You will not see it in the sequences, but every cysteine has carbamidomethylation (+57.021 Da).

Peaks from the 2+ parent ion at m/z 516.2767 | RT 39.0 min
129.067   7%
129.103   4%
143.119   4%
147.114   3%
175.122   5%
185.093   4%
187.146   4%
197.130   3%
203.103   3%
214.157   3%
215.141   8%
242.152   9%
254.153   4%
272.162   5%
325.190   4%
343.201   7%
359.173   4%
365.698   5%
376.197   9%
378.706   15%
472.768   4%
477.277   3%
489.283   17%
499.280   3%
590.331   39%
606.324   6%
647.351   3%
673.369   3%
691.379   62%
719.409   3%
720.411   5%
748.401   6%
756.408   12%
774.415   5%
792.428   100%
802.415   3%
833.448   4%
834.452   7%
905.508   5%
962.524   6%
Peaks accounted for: {"129.067": "b2", "129.103": "y1-18", "147.114": "y1"}
Best candidate: AGANLEESIK
ID confidence: 0.60
Precursor neutral mass: 1030.539 Da

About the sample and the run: Digestion was done with trypsin. Data were collected with HCD fragmentation on Orbitrap Fusion Lumos.